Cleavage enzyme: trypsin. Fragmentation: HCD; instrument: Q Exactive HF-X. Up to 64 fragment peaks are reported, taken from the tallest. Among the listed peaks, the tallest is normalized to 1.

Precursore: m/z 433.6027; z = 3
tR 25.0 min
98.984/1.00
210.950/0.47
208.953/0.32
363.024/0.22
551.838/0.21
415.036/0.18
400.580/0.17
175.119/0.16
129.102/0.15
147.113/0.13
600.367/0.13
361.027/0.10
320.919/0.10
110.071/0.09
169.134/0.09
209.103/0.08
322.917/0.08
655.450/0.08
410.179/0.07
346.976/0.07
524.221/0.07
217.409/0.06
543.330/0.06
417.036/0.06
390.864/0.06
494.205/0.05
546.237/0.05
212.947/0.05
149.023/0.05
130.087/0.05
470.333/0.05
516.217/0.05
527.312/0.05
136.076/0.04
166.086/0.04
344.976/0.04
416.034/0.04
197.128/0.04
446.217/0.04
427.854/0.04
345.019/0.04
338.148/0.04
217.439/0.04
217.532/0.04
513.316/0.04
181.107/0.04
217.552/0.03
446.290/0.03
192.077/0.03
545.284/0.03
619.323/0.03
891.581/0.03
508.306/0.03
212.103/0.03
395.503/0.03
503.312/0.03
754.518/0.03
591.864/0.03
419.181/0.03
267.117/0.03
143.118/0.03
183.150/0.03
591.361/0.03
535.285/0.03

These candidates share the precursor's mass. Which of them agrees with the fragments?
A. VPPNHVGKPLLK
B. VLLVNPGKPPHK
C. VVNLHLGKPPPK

Answer: A
The counts of b and y ions that match are 11 for A, 2 for B and 2 for C.

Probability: 99%
Peak labels:
110.071: immonium H
129.102: y_1-H2O
130.087: y_1-NH3
147.113: y_1
169.134: a_2
197.128: b_2
400.580: y_11^3
446.290: y_8^2
470.333: y_4
503.312: y_9^2
543.330: y_10-NH3^2
545.284: b_5
551.838: y_10^2
600.367: y_11^2
655.450: y_6
754.518: y_7
891.581: y_8